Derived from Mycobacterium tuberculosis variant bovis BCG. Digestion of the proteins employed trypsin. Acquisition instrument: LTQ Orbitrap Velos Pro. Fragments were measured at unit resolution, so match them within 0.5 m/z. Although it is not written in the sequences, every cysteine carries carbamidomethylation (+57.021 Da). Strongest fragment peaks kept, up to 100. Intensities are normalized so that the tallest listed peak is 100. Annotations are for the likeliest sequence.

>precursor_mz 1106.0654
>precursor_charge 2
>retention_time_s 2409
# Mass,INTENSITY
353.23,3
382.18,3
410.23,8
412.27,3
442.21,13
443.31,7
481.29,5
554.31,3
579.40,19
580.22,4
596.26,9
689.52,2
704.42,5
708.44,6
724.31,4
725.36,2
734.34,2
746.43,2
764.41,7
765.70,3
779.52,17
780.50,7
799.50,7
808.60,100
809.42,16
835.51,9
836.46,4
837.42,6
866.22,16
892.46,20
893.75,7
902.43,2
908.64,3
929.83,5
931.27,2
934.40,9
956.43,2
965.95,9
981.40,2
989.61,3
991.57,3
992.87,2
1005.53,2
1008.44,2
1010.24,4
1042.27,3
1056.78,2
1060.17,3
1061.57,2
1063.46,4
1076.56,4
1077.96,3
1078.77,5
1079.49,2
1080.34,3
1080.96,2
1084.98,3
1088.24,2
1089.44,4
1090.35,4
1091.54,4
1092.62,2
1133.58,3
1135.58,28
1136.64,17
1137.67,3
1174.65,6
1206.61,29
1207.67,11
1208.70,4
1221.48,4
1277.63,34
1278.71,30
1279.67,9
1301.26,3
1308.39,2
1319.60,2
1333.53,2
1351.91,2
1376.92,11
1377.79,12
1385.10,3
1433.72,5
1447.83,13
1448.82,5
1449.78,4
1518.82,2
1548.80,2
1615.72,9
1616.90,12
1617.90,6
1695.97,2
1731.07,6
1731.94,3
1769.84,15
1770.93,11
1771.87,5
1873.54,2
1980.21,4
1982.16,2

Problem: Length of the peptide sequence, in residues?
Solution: The peptide has 23 residues.

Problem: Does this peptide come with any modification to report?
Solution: Yes, this peptide carries cyclisation to pyroglutamate on the N-terminus.

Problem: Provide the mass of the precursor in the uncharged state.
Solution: The value is 2210.116 Da, the product of (m/z − 1.00728) and 2.

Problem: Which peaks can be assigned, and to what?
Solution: 442.21 (y4+), 579.40 (y5+), 708.44 (y6+), 779.52 (y7+), 892.46 (y8+), 1135.58 (y10+), 1206.61 (y11+), 1277.63 (y12+), 1376.92 (y13+), 1447.83 (y14+), 1518.82 (y15+), 808.60 (y16++), 866.22 (y17++), 965.95 (y20++), 353.23 (b4+), 410.23 (b5+), 481.29 (b6+), 596.26 (b7+), 764.41 (b9+), 835.51 (b10+), 934.40 (b11+), 1005.53 (b12+), 1076.56 (b13+), 1133.58 (b14+), 1319.60 (b15+), 1769.84 (b19+), 1061.57 (y9-NH3+), 746.43 (b9-H2O+), 382.18 (a5+), 1615.72 (b18-NH3+ or y16+), 580.22 (y5+ M+1), 780.50 (y7+ M+1), 836.46 (b10+ M+1), 1136.64 (y10+ M+1), 1207.67 (y11+ M+1), 1278.71 (y12+ M+1), 1448.82 (y14+ M+1), 1770.93 (b19+ M+1)

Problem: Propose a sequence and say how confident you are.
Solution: (pyro)-QVAAGADPAAVAAGWLAEHPLGR, probability 99%

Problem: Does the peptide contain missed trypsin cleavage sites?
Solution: Zero.

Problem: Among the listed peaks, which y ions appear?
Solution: y4, y5, y6, y7, y8, y10, y11, y12, y13, y14, y15, y16, y17 and y20.